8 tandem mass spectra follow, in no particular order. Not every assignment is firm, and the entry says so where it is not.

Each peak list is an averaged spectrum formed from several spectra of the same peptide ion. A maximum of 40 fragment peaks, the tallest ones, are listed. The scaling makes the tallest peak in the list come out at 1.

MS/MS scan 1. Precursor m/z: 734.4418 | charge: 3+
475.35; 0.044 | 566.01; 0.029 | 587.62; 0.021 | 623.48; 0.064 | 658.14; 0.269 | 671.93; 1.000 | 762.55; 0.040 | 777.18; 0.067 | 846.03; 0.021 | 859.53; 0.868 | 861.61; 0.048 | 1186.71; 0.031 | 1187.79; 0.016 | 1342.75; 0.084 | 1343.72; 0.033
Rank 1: [+229.1629]-K[+229.1629]LAEDNNVPLSSVK[+229.1629] (probable, 90%)
Labelled peaks:
475.35: y2
587.62: b1
671.93: b8++
762.55: y5
777.18: b10++
859.53: y6
1186.71: y9
1187.79: y9 iso1
1342.75: b8
1343.72: b8 iso1

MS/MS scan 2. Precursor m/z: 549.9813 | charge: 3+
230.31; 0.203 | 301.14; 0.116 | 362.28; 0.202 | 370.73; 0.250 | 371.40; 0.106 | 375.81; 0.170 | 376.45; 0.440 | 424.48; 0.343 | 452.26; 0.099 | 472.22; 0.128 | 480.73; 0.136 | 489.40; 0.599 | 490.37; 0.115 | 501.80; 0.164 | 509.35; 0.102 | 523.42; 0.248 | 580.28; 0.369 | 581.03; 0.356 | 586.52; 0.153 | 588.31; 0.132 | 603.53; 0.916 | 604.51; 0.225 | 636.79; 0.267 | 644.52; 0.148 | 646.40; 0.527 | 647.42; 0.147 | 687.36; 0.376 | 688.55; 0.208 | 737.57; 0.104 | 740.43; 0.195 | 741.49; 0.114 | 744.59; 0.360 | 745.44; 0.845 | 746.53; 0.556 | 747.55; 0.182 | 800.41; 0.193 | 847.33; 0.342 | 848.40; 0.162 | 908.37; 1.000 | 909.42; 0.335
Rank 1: [+229.1629]-MGVEVYHNLK[+229.1629] (confident, 99%)
From protein: Enolase 1 (ENO1, P26301)
Location: 190-199
Labelled peaks:
370.73: y4++
376.45: y1
452.26: y5++
489.40: y2
490.37: y2 iso1
501.80: y6++
523.42: b7++
580.28: b8++
603.53: y3
604.51: y3 iso1
636.79: b9++
644.52: y9++
646.40: b4
647.42: b4 iso1
740.43: y4
741.49: y4 iso1
745.44: b5
908.37: b6
909.42: b6 iso1

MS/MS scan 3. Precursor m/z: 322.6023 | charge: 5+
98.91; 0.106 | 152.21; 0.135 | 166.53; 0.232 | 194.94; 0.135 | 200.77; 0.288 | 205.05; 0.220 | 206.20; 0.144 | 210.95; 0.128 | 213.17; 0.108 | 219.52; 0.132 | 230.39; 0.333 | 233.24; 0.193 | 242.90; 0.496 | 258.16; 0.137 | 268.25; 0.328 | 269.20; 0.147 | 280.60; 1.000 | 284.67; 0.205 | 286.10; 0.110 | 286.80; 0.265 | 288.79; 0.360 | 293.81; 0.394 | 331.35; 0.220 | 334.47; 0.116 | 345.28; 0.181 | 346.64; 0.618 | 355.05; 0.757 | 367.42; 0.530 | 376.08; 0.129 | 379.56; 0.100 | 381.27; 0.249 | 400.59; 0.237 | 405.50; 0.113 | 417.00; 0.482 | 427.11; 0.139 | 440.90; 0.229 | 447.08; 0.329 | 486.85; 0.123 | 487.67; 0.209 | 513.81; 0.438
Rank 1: [+229.1629]-TAASRC[+57.0215]K[+229.1629]K[+229.1629] (probable, 90%)
Labelled peaks:
280.60: b4++
331.35: b1
367.42: y2++
376.08: y1

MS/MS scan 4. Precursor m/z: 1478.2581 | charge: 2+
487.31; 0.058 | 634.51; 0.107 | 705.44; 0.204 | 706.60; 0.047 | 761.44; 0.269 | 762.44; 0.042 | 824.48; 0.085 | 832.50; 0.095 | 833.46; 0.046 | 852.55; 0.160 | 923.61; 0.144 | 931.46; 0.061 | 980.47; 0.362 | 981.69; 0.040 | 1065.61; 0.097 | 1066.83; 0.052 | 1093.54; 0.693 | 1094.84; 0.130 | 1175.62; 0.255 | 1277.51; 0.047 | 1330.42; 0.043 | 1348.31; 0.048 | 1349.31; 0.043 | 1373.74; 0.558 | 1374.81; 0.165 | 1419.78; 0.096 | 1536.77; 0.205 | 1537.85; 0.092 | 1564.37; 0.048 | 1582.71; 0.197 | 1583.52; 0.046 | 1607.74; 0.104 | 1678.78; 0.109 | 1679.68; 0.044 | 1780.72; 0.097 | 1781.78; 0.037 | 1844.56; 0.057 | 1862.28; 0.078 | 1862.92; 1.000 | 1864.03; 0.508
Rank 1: [+229.1629]-LGSFAFAGLPSAAYPTPFVAPGEESSR (confident, 99%)
Labelled peaks:
487.31: b3
634.51: b4
705.44: b5
706.60: b5 iso1
761.44: y7
762.44: y7 iso1
824.48: a6
832.50: y8
833.46: y8 iso1
852.55: b6
923.61: b7
931.46: y9
980.47: b8
1065.61: a9
1093.54: b9
1175.62: y11
1277.51: b11
1373.74: y13
1374.81: y13 iso1
1419.78: b13
1536.77: y14
1537.85: y14 iso1
1582.71: b14
1583.52: b14 iso1
1607.74: y15
1678.78: y16
1679.68: y16 iso1
1780.72: b16
1781.78: b16 iso1
1862.92: y18
1864.03: y18 iso1

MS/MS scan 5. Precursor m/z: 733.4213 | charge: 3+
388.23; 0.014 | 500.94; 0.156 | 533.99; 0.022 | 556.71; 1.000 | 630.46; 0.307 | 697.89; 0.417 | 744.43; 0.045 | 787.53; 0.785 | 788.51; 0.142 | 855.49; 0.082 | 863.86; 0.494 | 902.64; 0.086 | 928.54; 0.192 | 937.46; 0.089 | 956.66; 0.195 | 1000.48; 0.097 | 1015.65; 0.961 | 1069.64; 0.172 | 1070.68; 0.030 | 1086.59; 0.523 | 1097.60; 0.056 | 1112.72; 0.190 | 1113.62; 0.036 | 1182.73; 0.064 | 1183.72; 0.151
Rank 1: [+229.1629]-SAELIGQAIANNPAFLALR (probable, 90%)
Labelled peaks:
388.23: b2
556.71: b9++
630.46: b4
787.53: y7
788.51: y7 iso1
863.86: b15++
928.54: b7
1015.65: y9
1069.64: y10-NH3
1070.68: y10-NH3 iso1
1086.59: y10
1112.72: b9
1113.62: b9 iso1
1182.73: y11-NH3
1183.72: b10

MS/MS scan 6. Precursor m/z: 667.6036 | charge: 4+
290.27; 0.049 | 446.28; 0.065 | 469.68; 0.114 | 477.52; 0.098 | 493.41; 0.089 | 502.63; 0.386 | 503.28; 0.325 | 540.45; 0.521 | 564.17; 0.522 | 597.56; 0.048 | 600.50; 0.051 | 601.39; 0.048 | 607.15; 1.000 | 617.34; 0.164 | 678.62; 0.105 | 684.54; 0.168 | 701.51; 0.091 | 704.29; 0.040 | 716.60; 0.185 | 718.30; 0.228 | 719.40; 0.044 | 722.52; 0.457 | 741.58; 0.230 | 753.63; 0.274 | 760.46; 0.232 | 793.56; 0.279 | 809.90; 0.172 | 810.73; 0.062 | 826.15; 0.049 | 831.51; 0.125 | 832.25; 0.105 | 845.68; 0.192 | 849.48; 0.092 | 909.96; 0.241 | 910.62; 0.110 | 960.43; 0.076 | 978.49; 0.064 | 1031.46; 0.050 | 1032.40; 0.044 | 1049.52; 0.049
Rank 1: [+229.1629]-DHNK[+229.1629]PVQEVLAEMTNGGVDR (confident, 99%)
From protein: Alcohol dehydrogenase 1 (ADH1, P00333)
Location: 248-267
Labelled peaks:
290.27: y2
446.28: y4
477.52: b4++
503.28: y5
540.45: b10+++
564.17: b11+++
607.15: b12+++
617.34: y6
684.54: b14+++
718.30: y7
719.40: y7 iso1
722.52: b15+++
741.58: b16+++
753.63: b9++
793.56: b18+++
832.25: y8-NH3 or b19+++
845.68: b11++
849.48: y8
909.96: b12++
960.43: y9-H2O
978.49: y9
1031.46: y10-H2O
1049.52: y10

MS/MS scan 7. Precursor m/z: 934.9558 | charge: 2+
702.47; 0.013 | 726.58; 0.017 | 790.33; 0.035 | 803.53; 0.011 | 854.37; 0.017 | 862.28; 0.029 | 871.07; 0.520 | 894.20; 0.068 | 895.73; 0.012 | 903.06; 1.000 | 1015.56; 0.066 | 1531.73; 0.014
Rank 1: [+229.1629]-M[+15.9949]SQM[+15.9949]DVLTGNAGEVR (possible, 60%)
Labelled peaks:
854.37: b5
1015.56: y10

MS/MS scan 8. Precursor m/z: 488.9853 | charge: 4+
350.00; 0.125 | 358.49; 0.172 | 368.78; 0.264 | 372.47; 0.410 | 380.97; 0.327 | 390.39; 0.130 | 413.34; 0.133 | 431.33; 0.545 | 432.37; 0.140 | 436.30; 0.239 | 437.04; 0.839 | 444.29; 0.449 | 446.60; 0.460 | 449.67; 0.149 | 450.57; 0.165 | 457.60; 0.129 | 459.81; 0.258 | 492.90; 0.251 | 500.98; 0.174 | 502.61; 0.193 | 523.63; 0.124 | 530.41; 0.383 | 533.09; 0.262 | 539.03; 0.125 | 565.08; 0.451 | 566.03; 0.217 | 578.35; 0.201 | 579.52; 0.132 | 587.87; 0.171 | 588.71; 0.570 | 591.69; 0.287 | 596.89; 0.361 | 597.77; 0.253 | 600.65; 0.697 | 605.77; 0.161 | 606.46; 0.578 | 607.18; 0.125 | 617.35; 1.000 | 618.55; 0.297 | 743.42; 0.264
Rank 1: [+229.1629]-C[+57.0215]SEHQEQAHSVQQR (confident, 99%)
Labelled peaks:
372.47: b4++
413.34: y7++ or y3-H2O
431.33: y3
432.37: y3 iso1
436.30: b5++
446.60: b9+++
500.98: b6++
530.41: y4
565.08: b7++
578.35: a3
600.65: b8++
617.35: y5
618.55: y5 iso1
743.42: b4

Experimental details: The analysed material came from Zea mays. MS/MS fragmentation: CID. Expect fragment mass errors of up to 0.5 m/z.